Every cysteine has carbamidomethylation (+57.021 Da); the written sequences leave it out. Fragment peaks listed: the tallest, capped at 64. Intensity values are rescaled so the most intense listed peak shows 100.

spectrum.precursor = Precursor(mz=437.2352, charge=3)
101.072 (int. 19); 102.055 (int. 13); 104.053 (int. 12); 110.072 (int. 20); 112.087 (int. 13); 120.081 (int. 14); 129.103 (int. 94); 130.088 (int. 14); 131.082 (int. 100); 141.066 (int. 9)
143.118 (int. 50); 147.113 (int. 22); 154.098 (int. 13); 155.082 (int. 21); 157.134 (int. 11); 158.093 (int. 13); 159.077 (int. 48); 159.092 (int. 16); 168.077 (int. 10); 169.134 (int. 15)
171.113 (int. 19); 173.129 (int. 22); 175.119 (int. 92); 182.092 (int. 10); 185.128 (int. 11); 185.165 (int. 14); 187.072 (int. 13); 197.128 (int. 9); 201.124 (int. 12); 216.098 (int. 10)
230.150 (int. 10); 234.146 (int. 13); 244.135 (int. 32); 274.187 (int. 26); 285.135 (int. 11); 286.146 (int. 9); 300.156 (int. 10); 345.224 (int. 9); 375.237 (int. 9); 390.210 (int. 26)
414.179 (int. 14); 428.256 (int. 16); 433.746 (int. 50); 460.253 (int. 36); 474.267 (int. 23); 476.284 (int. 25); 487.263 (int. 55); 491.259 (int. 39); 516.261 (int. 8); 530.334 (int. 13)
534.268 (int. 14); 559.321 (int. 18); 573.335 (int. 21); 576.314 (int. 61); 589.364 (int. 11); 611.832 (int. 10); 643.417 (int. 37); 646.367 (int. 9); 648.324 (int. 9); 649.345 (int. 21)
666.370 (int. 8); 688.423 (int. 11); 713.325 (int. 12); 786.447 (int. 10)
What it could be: {"SAGIDSIATYRR": "99%"}
PTMs: none
Calculated mass: 1308.6786 Da
Precursor error: +3.9 ppm
Neutral mass: 1308.684 Da
Ions assigned: 175.119 y1; 666.370 y5; 433.746 y7^2+; 491.259 y8^2+; 576.314 y10^2+; 611.832 y11^2+; 159.077 b2; 216.098 b3; 158.093 y1-NH3; 649.345 y5-NH3; 141.066 b2-H2O; 131.082 a2; 112.087 imm. R-NH3

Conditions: The sample was obtained from Streptomyces peucetius subsp. caesius. Protease for the digest: trypsin. These are HCD spectra acquired on Q Exactive HF.